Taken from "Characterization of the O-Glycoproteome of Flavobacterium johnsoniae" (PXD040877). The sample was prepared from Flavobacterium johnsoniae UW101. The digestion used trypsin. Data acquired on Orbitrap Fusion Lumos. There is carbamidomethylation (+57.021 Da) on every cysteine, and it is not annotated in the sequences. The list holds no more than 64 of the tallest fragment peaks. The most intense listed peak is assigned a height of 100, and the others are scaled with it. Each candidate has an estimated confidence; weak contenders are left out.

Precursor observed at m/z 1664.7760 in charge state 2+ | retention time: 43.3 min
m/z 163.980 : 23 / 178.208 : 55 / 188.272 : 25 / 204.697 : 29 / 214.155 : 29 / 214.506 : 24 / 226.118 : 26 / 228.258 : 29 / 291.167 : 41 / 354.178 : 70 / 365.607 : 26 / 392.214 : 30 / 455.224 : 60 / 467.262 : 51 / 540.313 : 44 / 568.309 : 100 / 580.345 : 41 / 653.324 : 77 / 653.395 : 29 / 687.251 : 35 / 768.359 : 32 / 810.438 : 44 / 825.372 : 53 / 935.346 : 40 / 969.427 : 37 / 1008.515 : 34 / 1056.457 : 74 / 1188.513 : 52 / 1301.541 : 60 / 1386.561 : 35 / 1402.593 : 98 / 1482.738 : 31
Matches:
1) TPQQLIENTLVNSSCAAVTNMSGSGDNFTSGK, 90%
Formula: C136H222N40O53S2; Theoretical neutral mass: 3327.5347 Da; Mass error: +0.8 ppm; From protein: T9SS type B sorting domain-containing protein (Fjoh_4934, A5FA40); Protein positions: 32-63; Precursor neutral mass: 3327.537 Da; Order taken from the database: T1-Q4, I6-E7, N8-V18, N20-M21, G23-S24, N27-F28, S30-K32
What each peak is: 291.167: y3; 392.214: y4; 653.324: y6; 768.359: y7; 825.372: y8; 969.427: y10; 1056.457: y11; 1301.541: y13; 1402.593: y14; 455.224: b4; 568.309: b5; 810.438: b7; 540.313: a5; 226.118: internal-PQ; 354.178: internal-PQQ; 467.262: internal-PQQL; 580.345: internal-PQQLI